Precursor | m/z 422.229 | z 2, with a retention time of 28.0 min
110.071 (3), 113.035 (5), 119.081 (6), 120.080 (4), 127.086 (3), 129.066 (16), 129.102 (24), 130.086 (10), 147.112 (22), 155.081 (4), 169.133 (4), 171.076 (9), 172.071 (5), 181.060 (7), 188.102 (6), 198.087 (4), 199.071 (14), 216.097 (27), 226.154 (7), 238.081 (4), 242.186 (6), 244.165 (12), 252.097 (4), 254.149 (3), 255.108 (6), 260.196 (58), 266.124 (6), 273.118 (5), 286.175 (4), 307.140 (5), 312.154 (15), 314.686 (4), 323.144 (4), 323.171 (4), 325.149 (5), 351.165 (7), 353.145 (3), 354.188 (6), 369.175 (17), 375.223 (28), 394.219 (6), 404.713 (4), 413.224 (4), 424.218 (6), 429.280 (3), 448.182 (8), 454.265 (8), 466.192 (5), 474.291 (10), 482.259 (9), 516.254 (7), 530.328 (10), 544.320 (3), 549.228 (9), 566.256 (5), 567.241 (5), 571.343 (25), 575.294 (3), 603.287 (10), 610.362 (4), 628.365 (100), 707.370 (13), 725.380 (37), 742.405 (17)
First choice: TNGPVDLK (confidence 0.90)
Formula: C36H62N10O13
Theoretical neutral mass: 842.4498 Da
Protein's organism: Homo sapiens
Neutral mass: 842.443 Da
Stretches of unproven order: none
Ions assigned: y1 147.112 | y2 260.196 | y3 375.223 | y4 474.291 | y5 571.343 | y5++ 286.175 | y6 628.365 | y6++ 314.686 | y7 742.405 | b2 216.097 | b3 273.118 | y1-H2O 129.102 | y1-NH3 130.086 | y2-H2O 242.186 | y7-NH3 725.380 | b2-H2O 198.087 | b2-NH3 199.071 | b3-H2O 255.108 | b4-NH3 353.145 | b6-H2O 566.256 | b6-NH3 567.241 | a2 188.102 | prec-H2O++ 413.224 | internal GP-CO 127.086 | internal GP 155.081 | internal NG 172.071 | internal GPV 254.149 | internal PVD 312.154 | internal GPVD 369.175

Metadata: Species: Homo sapiens. Peptide fragmentation: HCD.